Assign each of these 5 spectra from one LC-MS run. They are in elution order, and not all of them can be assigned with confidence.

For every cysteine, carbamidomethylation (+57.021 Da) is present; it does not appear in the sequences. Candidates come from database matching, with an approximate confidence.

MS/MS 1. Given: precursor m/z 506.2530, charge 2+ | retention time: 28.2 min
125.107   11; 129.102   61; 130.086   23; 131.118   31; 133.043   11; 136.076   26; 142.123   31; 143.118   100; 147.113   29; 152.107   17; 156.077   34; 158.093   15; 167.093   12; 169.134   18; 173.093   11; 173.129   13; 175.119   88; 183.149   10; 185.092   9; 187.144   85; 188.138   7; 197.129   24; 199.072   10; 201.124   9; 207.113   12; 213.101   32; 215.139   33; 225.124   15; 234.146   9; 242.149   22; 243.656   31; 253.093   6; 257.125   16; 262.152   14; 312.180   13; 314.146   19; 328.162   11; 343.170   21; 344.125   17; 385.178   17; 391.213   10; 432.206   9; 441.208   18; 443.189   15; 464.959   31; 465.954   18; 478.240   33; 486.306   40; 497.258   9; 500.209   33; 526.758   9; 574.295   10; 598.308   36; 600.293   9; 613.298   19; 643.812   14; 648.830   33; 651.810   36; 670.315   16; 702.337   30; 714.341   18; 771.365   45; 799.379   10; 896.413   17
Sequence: no peptide assigned
Measured neutral mass: 1010.491 Da

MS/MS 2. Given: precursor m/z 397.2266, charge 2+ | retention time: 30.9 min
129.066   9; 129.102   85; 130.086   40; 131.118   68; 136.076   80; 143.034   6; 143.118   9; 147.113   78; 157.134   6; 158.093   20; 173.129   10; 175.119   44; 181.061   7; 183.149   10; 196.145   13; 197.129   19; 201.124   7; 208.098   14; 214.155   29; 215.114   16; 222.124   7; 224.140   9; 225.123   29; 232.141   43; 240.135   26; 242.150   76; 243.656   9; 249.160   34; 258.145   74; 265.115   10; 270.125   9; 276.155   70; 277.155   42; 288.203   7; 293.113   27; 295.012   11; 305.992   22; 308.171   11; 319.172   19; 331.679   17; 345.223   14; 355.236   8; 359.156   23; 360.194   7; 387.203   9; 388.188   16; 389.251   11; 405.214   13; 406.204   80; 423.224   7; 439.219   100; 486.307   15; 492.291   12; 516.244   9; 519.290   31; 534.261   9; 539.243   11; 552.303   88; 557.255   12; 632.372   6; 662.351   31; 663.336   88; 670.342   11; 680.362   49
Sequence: unknown
Measured neutral mass: 792.439 Da

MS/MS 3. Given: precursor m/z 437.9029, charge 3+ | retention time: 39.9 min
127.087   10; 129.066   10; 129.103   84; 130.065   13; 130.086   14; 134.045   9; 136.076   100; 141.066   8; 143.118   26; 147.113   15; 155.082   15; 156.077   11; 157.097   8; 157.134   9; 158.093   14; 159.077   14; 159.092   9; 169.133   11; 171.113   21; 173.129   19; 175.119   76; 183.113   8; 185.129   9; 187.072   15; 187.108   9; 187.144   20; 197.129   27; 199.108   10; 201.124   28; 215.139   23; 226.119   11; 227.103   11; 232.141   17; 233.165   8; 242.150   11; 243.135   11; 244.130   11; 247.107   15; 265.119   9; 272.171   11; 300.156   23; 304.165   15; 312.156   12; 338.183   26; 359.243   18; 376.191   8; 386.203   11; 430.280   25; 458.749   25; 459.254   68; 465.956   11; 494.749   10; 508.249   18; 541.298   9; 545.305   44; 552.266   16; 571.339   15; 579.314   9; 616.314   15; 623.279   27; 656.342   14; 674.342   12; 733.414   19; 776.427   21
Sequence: LGELAGPEDALAR
Est. probability: 99%
Close rivals: none in contention
Precursor mass error: +2.9 ppm
Cleavages seen: 8 of 12
Measured neutral mass: 1310.687 Da
Stretches of unproven order: L1-G2, L4-G6, L11-A12
Fragment annotation: 143.118 = a2; 158.093 = y1-NH3; 171.113 = b2; 175.119 = y1; 226.119 = internal AGP; 242.150 = internal LAG; 300.156 = b3; 359.243 = y3; 386.203 = y7++; 430.280 = y4; 541.298 = b6; 545.305 = y5; 656.342 = y6-H2O; 674.342 = y6

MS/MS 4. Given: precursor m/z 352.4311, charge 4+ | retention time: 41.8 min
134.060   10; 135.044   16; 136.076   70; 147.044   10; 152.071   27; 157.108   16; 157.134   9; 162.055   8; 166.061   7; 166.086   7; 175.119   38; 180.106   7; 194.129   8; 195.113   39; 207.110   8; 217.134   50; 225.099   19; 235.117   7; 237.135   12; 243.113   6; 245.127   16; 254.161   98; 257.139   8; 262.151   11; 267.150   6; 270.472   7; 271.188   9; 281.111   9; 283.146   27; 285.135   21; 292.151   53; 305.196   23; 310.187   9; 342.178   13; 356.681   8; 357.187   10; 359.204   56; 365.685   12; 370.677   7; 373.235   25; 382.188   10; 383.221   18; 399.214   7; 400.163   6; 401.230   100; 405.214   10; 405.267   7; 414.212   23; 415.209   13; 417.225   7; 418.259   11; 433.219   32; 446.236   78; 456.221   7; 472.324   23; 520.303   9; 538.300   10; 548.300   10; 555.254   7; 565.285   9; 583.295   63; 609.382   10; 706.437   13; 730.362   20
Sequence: unknown
Measured neutral mass: 1405.695 Da

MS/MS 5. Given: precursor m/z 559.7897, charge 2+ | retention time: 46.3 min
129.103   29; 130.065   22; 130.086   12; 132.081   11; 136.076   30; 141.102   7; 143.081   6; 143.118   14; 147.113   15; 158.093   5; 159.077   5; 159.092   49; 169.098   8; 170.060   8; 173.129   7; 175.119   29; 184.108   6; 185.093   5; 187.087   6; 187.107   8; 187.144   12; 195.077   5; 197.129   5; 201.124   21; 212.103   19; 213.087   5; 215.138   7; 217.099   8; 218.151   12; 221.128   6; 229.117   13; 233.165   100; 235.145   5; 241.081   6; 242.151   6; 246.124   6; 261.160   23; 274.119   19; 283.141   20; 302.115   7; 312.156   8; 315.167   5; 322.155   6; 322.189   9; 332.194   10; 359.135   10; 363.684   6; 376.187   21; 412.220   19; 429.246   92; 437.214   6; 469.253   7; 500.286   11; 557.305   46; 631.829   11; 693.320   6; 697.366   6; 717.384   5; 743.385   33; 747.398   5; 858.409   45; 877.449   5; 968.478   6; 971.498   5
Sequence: FLDWGAPNAK
Est. probability: 99%
Close rivals: none in contention
Precursor mass error: +8.2 ppm
Cleavages seen: 9 of 9
Measured neutral mass: 1117.565 Da
Stretches of unproven order: none
Fragment annotation: 129.103 = y1-H2O; 130.086 = y1-NH3; 141.102 = internal AP-CO; 147.113 = y1; 159.092 = imm(W); 169.098 = internal AP; 184.108 = internal PN-CO; 201.124 = y2-NH3; 212.103 = internal PN; 218.151 = y2; 229.117 = internal LD; 233.165 = a2; 261.160 = b2; 274.119 = internal DW-CO; 283.141 = internal APN; 302.115 = internal DW; 315.167 = y3-NH3; 332.194 = y3; 359.135 = internal DWG; 363.684 = y7-NH3++; 376.187 = b3; 412.220 = y4-NH3; 429.246 = y4; 500.286 = y5; 557.305 = y6; 743.385 = y7; 858.409 = y8; 971.498 = y9

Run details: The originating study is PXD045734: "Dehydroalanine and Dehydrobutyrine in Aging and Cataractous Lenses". The sample was prepared from Homo sapiens. Lens regions homogenized and split into water-soluble, urea-soluble and urea-insoluble fractions; reduced, alkylated, trypsin-digested, STAGE-tip cleaned; nanoLC C18 90-min gradient, Q Exactive Plus, data-dependent HCD MS/MS. Conditions of this sample: material: lens fiber cells; extract: urea-insoluble fraction; lens region: outer nucleus. enzyme=trypsin. Fragmentation mode: HCD.